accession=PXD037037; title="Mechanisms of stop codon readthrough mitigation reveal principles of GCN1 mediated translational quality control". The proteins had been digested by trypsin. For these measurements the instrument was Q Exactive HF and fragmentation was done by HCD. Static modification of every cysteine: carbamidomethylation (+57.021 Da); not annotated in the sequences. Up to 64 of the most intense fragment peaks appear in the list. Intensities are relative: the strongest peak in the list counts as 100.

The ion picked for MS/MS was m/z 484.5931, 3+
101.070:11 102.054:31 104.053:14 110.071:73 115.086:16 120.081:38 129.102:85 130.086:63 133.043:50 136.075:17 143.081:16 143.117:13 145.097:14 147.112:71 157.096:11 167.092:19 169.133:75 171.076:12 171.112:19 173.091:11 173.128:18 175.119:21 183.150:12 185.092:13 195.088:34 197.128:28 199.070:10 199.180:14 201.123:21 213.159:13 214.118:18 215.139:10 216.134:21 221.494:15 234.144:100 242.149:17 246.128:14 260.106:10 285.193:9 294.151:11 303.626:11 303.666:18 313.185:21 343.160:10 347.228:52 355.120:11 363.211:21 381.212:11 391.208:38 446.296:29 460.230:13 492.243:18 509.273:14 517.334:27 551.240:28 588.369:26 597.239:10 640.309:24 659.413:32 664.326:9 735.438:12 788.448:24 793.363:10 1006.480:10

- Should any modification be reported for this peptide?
  Nope.

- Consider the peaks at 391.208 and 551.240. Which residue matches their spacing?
  The difference is 160.032, which corresponds to cysteine (C) with carbamidomethylation, residue mass 160.031.

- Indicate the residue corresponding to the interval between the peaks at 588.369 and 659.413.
  The interval measures 71.044 and matches alanine (A), residue mass 71.037.

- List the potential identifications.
  PVGHCLEAAAVLSK
Reliability: very strong, 99%
Other contenders: none found

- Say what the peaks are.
  234.144  y2
129.102  y1-H2O
169.133  a2
110.071  imm(H)
147.112  y1
130.086  y1-NH3
347.228  y3
133.043  imm(C(cam))
391.208  b4
195.088  internal GH
659.413  y7
102.054  imm(E)
446.296  y4
197.128  b2
551.240  b5
517.334  y5
588.369  y6
788.448  y8
313.185  internal AAAV
201.123  internal LS
216.134  y2-H2O
363.211  a4
171.112  internal AV
167.092  internal GH-CO
173.128  internal LS-CO
214.118  internal AAA
242.149  internal AAV
143.081  internal AA
115.086  internal AA-CO
143.117  internal AV-CO
213.159  internal VL
355.120  internal GHC
157.096  internal VG
215.139  y4-NH3²⁺
343.160  internal EAAA
793.363  b7
1006.480  b10
664.326  b6

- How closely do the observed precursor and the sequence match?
  The calculated m/z comes out at 484.5940, for an error of -1.9 ppm.